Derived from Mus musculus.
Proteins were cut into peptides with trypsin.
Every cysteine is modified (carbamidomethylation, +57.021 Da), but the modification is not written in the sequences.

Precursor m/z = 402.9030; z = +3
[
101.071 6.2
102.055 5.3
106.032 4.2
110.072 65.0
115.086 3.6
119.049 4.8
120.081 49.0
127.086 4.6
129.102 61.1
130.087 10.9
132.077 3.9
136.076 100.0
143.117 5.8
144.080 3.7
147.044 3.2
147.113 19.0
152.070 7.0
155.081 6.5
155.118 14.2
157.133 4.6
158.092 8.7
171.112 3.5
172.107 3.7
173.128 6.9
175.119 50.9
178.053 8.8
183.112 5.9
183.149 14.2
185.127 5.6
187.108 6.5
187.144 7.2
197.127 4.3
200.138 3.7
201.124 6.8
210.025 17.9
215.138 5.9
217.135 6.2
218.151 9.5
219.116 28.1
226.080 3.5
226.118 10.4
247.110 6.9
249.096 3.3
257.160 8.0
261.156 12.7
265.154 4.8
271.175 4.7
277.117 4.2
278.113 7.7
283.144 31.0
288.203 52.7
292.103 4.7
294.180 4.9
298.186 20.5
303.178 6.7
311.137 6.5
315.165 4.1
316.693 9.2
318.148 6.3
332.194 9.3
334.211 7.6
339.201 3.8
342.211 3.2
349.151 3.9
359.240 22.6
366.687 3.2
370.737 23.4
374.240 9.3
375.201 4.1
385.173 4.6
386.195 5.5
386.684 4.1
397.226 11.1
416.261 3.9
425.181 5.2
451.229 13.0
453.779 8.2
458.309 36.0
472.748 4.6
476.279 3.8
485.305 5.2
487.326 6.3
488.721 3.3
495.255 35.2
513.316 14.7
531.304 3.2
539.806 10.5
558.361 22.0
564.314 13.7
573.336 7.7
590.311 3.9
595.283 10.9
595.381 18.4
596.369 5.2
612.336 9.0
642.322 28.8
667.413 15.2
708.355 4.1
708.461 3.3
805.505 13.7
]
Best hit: KGDTPLHVAIR
Estimated confidence: 0.99
Mods: none; Molecular formula: C53H91N17O15; Theoretical neutral mass: 1205.6881 Da; Error: -0.7 ppm; Explained intensity: 29%; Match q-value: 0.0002; Neutral mass: 1205.687 Da; Residues the ladder does not order: G2-D3, P5-L6
Matched peaks: 175.119 (y1 +R), 288.203 (y2 +I), 359.240 (y3 +A), 458.309 (y4 +V), 298.186 (y5++ +H), 805.505 (y7 +PL), 453.779 (y8++ +T), 539.806 (y10++ +GD), 612.336 (b6), 375.201 (b7++ +H), 158.092 (y1-NH3), 271.175 (y2-NH3), 342.211 (y3-NH3), 283.144 (b3-H2O), 385.173 (b4-NH3), 366.687 (b7-NH3++), 397.226 (parent-NH3+++), 110.072 (immonium H)